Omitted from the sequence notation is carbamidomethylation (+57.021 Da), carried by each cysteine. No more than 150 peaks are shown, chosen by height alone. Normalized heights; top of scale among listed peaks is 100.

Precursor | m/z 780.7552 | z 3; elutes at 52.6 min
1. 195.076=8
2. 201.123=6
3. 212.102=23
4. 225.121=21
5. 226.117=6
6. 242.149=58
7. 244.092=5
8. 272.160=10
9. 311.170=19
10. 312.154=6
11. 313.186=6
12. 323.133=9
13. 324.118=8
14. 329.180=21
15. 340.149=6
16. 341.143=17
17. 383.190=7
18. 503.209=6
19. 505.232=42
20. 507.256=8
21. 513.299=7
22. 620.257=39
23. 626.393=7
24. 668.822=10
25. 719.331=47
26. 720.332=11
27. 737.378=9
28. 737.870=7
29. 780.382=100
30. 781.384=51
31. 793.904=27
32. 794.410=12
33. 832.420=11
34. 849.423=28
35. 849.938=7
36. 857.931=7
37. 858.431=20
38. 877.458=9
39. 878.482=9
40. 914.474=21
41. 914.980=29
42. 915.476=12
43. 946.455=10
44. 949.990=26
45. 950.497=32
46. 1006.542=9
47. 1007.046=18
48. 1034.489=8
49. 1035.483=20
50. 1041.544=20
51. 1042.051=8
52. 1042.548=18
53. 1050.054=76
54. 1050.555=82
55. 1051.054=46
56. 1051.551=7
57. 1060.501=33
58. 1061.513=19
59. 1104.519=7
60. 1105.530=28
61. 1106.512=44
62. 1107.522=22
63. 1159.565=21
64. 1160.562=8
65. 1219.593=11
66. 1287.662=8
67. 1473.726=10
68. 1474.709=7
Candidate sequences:
- LQSLALQLADKVNNLVDSNER [99%]
Modifications: none
Formula: C99H170N30O35
Calculated mass: 2339.2445 Da
Error: -0.3 ppm
Bonds covered: 15 of 20
Residues whose order the peaks leave open: L1-Q2, A9-D10, S18-R21
Fragment ions: 505.232 y_4, 620.257 y_5 +D, 719.331 y_6 +V, 832.420 y_7 +L, 946.455 y_8 +N, 1060.501 y_9 +N, 1159.565 y_10 +V, 1287.662 y_11 +K, 1473.726 y_13 +AD, 737.378 y_13^2, 793.904 y_14^2 +L, 857.931 y_15^2 +Q, 914.474 y_16^2 +L, 949.990 y_17^2 +A, 1006.542 y_18^2 +L, 1050.054 y_19^2 +S, 242.149 b_2 +LQ, 329.180 b_3 +S, 513.299 b_5 +LA, 626.393 b_6 +L, 849.423 y_15-NH3^2, 1041.544 y_19-NH3^2, 225.121 b_2-NH3, 311.170 b_3-H2O, 312.154 b_3-NH3, 201.123 int. SL, 244.092 int. NE, 272.160 int. SLA, 313.186 int. ALQ, 720.332 y_6 13C, 794.410 y_14^2 13C, 914.980 y_16^2 13C, 915.476 y_16^2 13C2, 950.497 y_17^2 13C, 1007.046 y_18^2 13C, 1042.051 y_19-NH3^2 13C, 1042.548 y_19-NH3^2 13C2, 1050.555 y_19^2 13C, 1051.054 y_19^2 13C2, 1051.551 y_19^2 13C3, 1061.513 y_9 13C, 1160.562 y_10 13C

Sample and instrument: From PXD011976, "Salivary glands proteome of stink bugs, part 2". The sample was sourced from Nezara viridula. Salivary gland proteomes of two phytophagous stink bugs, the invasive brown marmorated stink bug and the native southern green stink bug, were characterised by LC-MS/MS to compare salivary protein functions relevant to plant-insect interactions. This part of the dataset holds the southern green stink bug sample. Recorded for this sample: material: salivary glands; sex and stage: mature female; extract: soluble protein extract, trypsin digest. The peptides come from proteins digested with trypsin. The spectra were recorded on Q Exactive Plus.